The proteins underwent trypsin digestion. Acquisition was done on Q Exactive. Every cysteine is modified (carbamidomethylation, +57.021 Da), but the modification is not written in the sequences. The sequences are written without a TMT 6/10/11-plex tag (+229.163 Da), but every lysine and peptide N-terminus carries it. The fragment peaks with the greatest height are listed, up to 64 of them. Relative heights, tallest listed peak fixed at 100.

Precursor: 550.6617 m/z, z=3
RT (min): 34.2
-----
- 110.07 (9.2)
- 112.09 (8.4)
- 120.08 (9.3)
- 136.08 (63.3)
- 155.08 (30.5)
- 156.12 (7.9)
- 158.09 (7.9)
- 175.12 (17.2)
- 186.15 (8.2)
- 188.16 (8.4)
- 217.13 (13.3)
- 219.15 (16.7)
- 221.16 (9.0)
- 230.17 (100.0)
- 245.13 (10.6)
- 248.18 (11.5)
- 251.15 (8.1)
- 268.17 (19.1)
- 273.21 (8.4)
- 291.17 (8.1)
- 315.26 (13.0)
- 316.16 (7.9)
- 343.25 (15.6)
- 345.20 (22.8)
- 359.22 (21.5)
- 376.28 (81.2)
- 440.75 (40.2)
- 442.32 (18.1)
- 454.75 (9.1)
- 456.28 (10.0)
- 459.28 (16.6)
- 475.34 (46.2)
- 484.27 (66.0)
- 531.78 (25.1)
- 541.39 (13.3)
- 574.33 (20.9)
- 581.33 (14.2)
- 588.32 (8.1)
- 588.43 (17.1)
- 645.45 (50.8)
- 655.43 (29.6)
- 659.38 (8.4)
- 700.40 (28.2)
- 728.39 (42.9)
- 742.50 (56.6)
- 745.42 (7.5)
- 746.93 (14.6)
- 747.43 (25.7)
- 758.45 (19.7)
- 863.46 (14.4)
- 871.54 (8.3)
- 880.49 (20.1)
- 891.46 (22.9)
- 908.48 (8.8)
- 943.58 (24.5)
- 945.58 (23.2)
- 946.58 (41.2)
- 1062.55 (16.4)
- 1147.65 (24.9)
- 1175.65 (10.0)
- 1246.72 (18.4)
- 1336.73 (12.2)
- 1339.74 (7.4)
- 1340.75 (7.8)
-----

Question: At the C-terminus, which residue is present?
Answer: Residue: lysine (K).

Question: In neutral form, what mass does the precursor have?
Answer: Using (m/z − 1.00728) × 3, the mass is 1648.963 Da.

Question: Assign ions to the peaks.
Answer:
ion	m/z
y(1) +K	376.28
y(2) +V	475.34
y(3) +L	588.43
y(4) +G	645.45
y(5) +P	742.50
b(1) +D	345.20
b(2)++ +R	251.15
b(4) +PF	745.42
b(5) +Y	908.48
b(5)++	454.75
b(7) +PG	1062.55
b(7)++	531.78
b(8) +L	1175.65
b(8)++	588.32
b(2)-NH3	484.27
b(3)-NH3	581.33
b(3)-NH3++	291.17
b(4)-NH3	728.39
b(5)-NH3	891.46
a(5)	880.49
a(8)	1147.65
int PG	155.08
int PF-CO	217.13
int PF	245.13
int PGL	268.17
imm. R-NH3	112.09
imm. F	120.08
imm. Y	136.08
whole tag	230.17

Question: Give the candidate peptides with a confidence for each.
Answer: DRPFYPGLVK [0.99]
Likely interfering peptide: IVVNLTGR (2+), giving y(1) 175.12, b(2) 442.32, b(3) 541.39, b(4) 655.43, y(6) 659.38, y(7) 758.45